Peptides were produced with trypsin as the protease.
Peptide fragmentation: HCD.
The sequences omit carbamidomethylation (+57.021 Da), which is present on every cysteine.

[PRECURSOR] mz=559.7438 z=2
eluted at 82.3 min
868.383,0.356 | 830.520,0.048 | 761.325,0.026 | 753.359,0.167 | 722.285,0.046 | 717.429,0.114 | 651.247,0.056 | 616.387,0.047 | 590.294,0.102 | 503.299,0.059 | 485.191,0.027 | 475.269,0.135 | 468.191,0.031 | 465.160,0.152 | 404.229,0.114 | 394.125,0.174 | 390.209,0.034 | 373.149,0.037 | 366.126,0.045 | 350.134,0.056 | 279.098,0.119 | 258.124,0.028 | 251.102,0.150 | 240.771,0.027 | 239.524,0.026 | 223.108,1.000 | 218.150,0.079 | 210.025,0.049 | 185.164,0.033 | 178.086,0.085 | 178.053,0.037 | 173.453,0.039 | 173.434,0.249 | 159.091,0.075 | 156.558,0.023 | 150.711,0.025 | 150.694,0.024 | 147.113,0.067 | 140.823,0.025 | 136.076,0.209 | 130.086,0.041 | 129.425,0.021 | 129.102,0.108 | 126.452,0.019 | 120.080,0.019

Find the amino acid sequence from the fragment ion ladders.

Precursor: m/z 559.7438; charge: 2+; neutral mass: 1117.473 Da.

Start at 19.018 (water plus a proton) and follow the y series from the C-terminus:
y1 147.113: +128.095 = K
y2 218.150: +71.037 = A
y3 404.229: +186.079 = W
y4 475.269: +71.040 = A
y5 590.294: +115.025 = D
y6 753.359: +163.065 = Y
y7 868.383: +115.024 = D
Step from the final y ion to the whole peptide (MH+): 250.10 = a mass that would fit S + Y

Take a proton (1.007) as the start and read the b series from the N-terminus:
b2 251.102: +250.095 = a mass that would fit S + Y
b3 366.126: +115.024 = D

So far the sequence reads [gap 250.095]DYDAWAK, with masses in place of the unread parts.

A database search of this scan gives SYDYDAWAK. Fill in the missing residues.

250.095: SY, 250.095 by calculation
The peptide's calculated mass is 1117.472 Da.

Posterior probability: 99%
Fragment ions:
mz,ion
223.108,a2
868.383,y7
136.076,Imm-Y
394.125,int. DYD
753.359,y6
465.160,int. DYDA
251.102,b2
475.269,y4
279.098,int. YD
404.229,y3
129.102,y1-H2O
590.294,y5
218.150,y2
159.091,Imm-W
147.113,y1
350.134,int. YDA
366.126,b3
130.086,y1-NH3
373.149,int. DAW
258.124,int. AW